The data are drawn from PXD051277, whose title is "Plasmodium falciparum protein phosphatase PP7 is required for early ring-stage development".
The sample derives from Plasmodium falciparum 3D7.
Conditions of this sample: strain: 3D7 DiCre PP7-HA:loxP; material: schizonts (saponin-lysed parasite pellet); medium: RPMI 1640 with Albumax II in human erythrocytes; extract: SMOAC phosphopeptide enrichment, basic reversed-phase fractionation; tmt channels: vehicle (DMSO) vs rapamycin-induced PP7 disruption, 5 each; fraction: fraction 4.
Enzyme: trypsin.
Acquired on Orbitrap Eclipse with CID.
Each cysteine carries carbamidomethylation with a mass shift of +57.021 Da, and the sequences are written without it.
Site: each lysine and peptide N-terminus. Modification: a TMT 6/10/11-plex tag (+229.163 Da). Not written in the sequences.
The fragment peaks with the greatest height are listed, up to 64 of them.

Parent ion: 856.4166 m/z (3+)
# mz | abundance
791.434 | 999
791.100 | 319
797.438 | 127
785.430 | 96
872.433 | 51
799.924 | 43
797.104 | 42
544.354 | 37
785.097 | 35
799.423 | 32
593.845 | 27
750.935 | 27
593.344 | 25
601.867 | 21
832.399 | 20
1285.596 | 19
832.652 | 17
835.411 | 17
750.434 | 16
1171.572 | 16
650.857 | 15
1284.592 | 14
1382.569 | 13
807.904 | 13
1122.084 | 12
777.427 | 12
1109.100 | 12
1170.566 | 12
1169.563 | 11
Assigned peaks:
ion	m/z
y5-H3PO4++	544.354
y5++	593.344
y5++ 13C	593.845
y6-H3PO4++	601.867
y6++	650.857
y9-H3PO4++	799.423
y9-H3PO4++ 13C	799.924
b6	872.433
b9-H3PO4	1169.563
b9-H3PO4 13C	1170.566
b9-H3PO4 13C2	1171.572
b10-H3PO4	1284.592
b10-H3PO4 13C	1285.596
b10	1382.569
ID: DNINADLS[Phospho]DDS[Phospho]KKER - 0.60 / none of these - 0.40
Neutral mass: 2566.228 Da